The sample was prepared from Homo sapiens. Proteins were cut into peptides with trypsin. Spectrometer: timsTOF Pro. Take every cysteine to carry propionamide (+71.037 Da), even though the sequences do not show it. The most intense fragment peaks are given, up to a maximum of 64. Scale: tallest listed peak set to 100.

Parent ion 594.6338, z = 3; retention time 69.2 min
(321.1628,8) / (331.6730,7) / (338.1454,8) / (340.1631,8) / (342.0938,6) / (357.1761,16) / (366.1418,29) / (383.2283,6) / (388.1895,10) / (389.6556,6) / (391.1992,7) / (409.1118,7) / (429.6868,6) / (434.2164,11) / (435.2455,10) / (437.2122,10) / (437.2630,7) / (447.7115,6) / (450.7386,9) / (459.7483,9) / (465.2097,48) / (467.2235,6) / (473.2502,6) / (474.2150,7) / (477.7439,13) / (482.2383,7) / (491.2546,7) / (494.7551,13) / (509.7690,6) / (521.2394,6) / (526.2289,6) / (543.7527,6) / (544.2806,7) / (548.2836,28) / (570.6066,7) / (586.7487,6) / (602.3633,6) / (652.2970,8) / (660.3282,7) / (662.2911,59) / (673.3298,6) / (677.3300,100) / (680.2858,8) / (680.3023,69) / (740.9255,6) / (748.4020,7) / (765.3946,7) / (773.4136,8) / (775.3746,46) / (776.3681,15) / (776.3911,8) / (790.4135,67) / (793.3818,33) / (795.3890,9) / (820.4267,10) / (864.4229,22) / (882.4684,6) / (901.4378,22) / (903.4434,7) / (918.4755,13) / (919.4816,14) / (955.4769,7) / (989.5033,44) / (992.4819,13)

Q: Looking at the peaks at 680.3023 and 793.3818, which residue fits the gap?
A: Measured gap 113.0795 versus residue mass 113.0841: a match to leucine or isoleucine (L/I).

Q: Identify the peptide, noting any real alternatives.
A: (ac)-ADHVQSLAQLENLCK
Confidence: 99%

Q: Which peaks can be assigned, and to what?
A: 677.3300 y5, 680.3023 b6, 790.4135 y6, 662.2911 b6-H2O, 465.2097 b4, 775.3746 b7-H2O, 989.5033 y8, 793.3818 b7, 366.1418 b3, 548.2836 y4, 864.4229 b8, 901.4378 y7-NH3, 357.1761 internal-LEN, 919.4816 y7 isotope, 992.4819 b9, 918.4755 y7, 388.1895 b7-H2O²⁺, 437.2122 a4, 450.7386 y7-H2O²⁺, 338.1454 a3, 321.1628 y2, 544.2806 b10-H2O²⁺, 765.3946 a7

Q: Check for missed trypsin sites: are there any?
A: Missed sites: 0.